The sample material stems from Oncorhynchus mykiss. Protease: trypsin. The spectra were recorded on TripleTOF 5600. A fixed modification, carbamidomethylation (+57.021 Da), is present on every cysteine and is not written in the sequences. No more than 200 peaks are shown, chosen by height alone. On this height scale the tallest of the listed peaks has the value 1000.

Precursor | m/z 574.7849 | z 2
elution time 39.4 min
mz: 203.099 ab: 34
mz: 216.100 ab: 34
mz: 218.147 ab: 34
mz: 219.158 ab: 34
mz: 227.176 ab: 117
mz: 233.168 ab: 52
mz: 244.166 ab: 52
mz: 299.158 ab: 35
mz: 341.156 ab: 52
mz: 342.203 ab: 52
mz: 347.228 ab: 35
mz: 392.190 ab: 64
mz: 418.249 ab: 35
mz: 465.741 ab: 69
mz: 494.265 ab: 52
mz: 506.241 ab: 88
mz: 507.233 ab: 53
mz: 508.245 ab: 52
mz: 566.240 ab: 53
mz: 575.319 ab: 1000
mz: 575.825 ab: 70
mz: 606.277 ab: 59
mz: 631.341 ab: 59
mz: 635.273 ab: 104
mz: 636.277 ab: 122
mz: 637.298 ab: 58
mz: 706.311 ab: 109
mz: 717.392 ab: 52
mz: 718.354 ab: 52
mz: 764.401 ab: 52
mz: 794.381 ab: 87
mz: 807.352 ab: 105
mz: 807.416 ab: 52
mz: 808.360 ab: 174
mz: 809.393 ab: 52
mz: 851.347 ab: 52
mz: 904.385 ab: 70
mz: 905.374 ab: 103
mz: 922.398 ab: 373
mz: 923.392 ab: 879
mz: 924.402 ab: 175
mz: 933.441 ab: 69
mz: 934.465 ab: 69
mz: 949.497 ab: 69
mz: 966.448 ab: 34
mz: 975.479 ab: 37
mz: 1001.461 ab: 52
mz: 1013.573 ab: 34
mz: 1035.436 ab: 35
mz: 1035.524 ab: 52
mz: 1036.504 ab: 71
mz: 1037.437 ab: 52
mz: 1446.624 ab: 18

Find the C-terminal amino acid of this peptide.
Arginine, symbol R.

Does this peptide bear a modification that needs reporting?
None.

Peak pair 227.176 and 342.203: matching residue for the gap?
A gap of 115.027 fits aspartate (D), residue mass 115.027.

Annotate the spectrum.
- 506.241: y4
- 922.398: y8
- 227.176: b2
- 342.203: b3
- 904.385: y8-H2O
- 905.374: y8-NH3

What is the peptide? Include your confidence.
LLDTAEMAER (confident)

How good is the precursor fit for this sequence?
By calculation the m/z is 574.7844, which means an error of +0.8 ppm.

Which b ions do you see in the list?
b2 and b3.

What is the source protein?
dihydrofolate reductase (dhfr, A0A8C7Q3Y5), residues 102 to 111.

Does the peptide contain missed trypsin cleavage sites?
Zero missed sites.